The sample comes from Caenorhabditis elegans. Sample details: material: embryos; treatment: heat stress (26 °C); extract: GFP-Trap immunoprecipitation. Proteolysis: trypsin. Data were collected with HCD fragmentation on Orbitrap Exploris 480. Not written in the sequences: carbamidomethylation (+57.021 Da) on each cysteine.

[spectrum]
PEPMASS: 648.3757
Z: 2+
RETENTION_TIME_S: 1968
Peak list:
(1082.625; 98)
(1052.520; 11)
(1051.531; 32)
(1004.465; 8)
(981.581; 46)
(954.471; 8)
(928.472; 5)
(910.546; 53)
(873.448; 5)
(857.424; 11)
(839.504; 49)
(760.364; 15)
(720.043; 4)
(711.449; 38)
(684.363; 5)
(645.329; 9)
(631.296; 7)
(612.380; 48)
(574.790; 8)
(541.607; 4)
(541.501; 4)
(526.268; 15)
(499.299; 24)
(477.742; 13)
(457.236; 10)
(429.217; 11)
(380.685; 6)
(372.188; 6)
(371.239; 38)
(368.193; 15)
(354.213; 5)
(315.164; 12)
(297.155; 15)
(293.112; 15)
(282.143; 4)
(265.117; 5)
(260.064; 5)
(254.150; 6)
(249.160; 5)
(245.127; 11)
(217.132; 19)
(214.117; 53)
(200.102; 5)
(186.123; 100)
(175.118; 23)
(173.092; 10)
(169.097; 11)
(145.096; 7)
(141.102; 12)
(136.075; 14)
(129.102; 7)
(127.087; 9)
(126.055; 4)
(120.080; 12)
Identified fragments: [(175.118, "y(1) +R"), (371.239, "y(3) +PV"), (499.299, "y(4) +Q"), (612.380, "y(5) +I"), (711.449, "y(6) +V"), (839.504, "y(7) +Q"), (910.546, "y(8) +A"), (981.581, "y(9) +A"), (1082.625, "y(10) +T"), (214.117, "b(2) +NV"), (315.164, "b(3) +T"), (457.236, "b(5) +AA"), (684.363, "b(7) +QV"), (354.213, "y(3)-NH3"), (297.155, "b(3)-H2O"), (368.193, "b(4)-H2O"), (186.123, "a(2)"), (145.096, "int(TA-CO)"), (173.092, "int(TA)"), (200.102, "int(AQ)"), (372.188, "int(TAAQ)")]
Proposed sequence: NVTAAQVIQPVR
Match probability: 99%
Chemical formula: C56H98N18O17
Share of listed intensity explained: 68%
Organism: Caenorhabditis elegans
Neutral mass: 1294.737 Da
Residues whose order the peaks leave open: N1-V2, P10-V11